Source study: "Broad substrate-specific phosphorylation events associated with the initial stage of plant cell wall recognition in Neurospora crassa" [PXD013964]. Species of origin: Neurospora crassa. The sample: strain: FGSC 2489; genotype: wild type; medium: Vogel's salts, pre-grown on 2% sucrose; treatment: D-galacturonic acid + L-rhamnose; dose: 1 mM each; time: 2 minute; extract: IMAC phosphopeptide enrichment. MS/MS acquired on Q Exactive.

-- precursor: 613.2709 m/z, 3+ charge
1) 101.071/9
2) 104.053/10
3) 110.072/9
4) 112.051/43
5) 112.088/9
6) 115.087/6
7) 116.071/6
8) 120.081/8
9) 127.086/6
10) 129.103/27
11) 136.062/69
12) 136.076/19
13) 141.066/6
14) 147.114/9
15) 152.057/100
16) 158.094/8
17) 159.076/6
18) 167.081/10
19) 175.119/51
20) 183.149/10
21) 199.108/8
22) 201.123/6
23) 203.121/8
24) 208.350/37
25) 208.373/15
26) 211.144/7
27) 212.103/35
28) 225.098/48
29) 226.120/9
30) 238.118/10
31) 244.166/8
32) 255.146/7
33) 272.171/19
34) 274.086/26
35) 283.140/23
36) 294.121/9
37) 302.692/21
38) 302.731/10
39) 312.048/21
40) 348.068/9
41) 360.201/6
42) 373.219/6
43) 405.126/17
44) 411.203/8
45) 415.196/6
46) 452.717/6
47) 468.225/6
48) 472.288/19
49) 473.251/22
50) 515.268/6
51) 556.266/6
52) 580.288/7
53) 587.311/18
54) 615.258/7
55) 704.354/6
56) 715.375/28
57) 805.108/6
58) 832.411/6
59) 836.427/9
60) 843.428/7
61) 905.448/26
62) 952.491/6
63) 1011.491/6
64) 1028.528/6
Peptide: GM[+15.9949]S[+79.9663]MPIPNAQGADVTPR 85%; alternatively GMS[+79.9663]M[+15.9949]PIPNAQGADVTPR 15%
These differ only in where the modification sits.
Molecular formula: C72H121N22O28PS2
Monoisotopic mass: 1836.7900 Da
Precursor error: +0.5 ppm
Observed mass: 1836.791 Da
Ions assigned (best match): 101.07 is imm. Q | 104.05 is imm. M | 112.09 is imm. R-NH3 | 141.07 is b2-CH4SO | 158.09 is y1-NH3 | 175.12 is y1 | 255.15 is y2-NH3 | 272.17 is y2 | 274.09 is b3-H3PO4 | 283.14 is internal-PNA | 373.22 is y3 | 405.13 is b4-H3PO4 | 411.20 is internal-PNAQ | 468.23 is internal-PNAQG | 472.29 is y4 | 587.31 is y5 | 615.26 is b6-H3PO4 | 715.38 is y7 | 843.43 is y8 | 1011.49 is y10-NH3